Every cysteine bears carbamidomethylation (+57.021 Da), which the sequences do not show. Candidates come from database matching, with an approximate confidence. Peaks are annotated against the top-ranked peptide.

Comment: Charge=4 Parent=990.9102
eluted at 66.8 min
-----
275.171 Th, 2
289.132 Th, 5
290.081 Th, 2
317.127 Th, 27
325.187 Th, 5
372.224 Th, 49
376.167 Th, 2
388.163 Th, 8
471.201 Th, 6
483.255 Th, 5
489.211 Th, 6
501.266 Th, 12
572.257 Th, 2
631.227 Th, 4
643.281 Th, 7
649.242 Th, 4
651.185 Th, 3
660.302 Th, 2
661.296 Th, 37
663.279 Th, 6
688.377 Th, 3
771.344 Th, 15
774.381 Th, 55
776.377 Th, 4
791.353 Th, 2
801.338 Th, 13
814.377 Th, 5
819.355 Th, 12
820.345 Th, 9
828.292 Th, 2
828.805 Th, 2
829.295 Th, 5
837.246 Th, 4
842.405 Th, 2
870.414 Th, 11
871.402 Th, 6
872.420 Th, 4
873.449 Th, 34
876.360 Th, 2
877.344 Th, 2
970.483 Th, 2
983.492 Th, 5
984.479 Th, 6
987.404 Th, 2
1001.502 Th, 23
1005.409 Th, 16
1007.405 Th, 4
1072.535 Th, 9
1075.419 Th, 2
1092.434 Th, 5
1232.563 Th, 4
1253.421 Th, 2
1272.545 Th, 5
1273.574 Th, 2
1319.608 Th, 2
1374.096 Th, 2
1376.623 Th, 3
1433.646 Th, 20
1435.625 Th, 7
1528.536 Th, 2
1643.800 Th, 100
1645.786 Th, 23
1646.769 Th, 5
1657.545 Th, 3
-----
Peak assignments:
- 275.171: y3+
- 289.132: a3+
- 290.081: int. CE
- 317.127: b3+
- 325.187: int. PLGG
- 372.224: y4+
- 388.163: b4+
- 471.201: b5-H2O+
- 483.255: y5-H2O+
- 489.211: b5+
- 501.266: y5+
- 631.227: b6-H2O+
- 643.281: y6-H2O+
- 649.242: b6+
- 660.302: y12++
- 661.296: y6+
- 774.381: y7+
- 791.353: a8+
- 801.338: b8-H2O+
- 819.355: b8+
- 873.449: y8+
- 876.360: b9+
- 983.492: y9-H2O+
- 984.479: y9-NH3+
- 987.404: b10-H2O+
- 1001.502: y9+
- 1005.409: b10+
- 1072.535: y10+
- 1092.434: b11+
- 1232.563: y11+
- 1319.608: y12+
- 1376.623: y13+
- 1433.646: y14+
- 1643.800: y16+
Proposed peptide: CGVATCGLGESCCNESCGVCVPLGGSCAQVICEPAGK
Chance of being right: 0.99
Modifications: only the fixed ones; Theoretical neutral mass: 3959.6167 Da; Error: -1.3 ppm; Cleavages seen: 21 of 36; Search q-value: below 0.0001; Protein match: Uncharacterized protein (SMACR_01548, A0A8S9A1K7); Location: 103-139; Protein's organism: Sordaria macrospora

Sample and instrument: The biological source of the sample is Sordaria macrospora. Experimental condition: strain: R19027 (wild type); genotype: wild type; genome: PRJNA391581; material: mycelium; time: 7 days; medium: BMM liquid medium; method: trypsin digestion, pH 8. Proteolytic enzyme: trypsin.